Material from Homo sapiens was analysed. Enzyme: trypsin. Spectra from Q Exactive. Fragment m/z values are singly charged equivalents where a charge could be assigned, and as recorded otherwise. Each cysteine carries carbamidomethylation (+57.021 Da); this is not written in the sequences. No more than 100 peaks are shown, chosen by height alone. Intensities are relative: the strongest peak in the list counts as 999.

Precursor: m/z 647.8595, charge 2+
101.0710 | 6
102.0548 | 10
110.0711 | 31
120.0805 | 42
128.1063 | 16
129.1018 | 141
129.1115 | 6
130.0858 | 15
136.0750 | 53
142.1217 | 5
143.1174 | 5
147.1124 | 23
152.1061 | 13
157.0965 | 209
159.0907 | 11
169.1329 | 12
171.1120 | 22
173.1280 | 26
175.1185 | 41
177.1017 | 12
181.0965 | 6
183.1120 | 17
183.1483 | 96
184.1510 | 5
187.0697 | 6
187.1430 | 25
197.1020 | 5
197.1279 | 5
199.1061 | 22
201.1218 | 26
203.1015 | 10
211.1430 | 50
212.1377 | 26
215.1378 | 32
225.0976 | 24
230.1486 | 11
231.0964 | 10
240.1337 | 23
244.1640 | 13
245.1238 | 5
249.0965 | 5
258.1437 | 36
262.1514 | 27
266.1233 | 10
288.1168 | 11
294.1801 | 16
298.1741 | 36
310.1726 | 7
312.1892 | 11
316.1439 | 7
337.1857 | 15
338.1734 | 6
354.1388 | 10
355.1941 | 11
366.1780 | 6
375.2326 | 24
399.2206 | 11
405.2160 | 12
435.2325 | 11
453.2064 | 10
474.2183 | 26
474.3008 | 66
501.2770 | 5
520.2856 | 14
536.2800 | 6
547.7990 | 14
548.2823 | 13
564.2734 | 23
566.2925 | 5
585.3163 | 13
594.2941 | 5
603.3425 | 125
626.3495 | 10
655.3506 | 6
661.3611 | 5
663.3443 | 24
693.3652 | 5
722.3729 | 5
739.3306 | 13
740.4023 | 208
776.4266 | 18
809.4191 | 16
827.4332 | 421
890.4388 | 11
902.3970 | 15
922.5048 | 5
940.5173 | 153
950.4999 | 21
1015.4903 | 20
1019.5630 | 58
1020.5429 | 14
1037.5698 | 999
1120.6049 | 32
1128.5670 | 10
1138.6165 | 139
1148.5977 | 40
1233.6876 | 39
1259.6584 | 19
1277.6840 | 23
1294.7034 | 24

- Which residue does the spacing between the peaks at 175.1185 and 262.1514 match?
  It works out to 87.0329, which fits serine (S) (residue mass 87.0320).

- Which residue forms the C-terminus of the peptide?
  R, that is, arginine.

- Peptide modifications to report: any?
  Yes. Modification entry: carbamylation on the N-terminus.

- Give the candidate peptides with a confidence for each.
  [Carbamyl]-LTPLSHEVISR - highly likely, 85%

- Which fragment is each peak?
  m/z 102.0548: immonium E
m/z 110.0711: immonium H
m/z 129.1018: a1
m/z 129.1115: immonium R
m/z 157.0965: b1
m/z 171.1120: internal-TP-CO
m/z 173.1280: internal-LS-CO
m/z 175.1185: y1
m/z 181.0965: internal-TP-H2O
m/z 183.1120: internal-LS-H2O
m/z 183.1483: internal-PL-CO
m/z 184.1510: internal-PL-CO 13C
m/z 197.1020: internal-SH-CO
m/z 199.1061: internal-TP
m/z 201.1218: internal-LS
m/z 211.1430: internal-PL
m/z 225.0976: internal-SH
m/z 230.1486: a2
m/z 240.1337: b2-H2O
m/z 245.1238: y2-NH3
m/z 258.1437: b2
m/z 262.1514: y2
m/z 294.1801: internal-TPL-H2O
m/z 298.1741: internal-PLS
m/z 312.1892: internal-TPL
m/z 337.1857: b3-H2O
m/z 354.1388: internal-SHE
m/z 355.1941: b3
m/z 366.1780: internal-HEV
m/z 375.2326: y3
m/z 399.2206: internal-TPLS
m/z 405.2160: y7-H2O^2
m/z 435.2325: internal-PLSH
m/z 453.2064: internal-SHEV
m/z 474.3008: y4
m/z 564.2734: internal-PLSHE
m/z 603.3425: y5
m/z 663.3443: internal-PLSHEV
m/z 740.4023: y6
m/z 809.4191: y7-H2O
m/z 827.4332: y7
m/z 922.5048: y8-H2O
m/z 940.5173: y8
m/z 1019.5630: y9-H2O
m/z 1020.5429: y9-NH3
m/z 1037.5698: y9
m/z 1120.6049: b10
m/z 1138.6165: y10
m/z 1294.7034: precursor

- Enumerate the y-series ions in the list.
  y1, y2, y3, y4, y5, y6, y7, y8, y9 and y10.

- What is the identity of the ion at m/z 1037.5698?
  The peak at m/z 1037.5698 belongs to y9, i.e. the last 9 residues (PLSHEVISR), charge 1+.

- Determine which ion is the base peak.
  At m/z 1037.5698 the ion is y9, which denotes the last 9 residues (PLSHEVISR), charge 1+.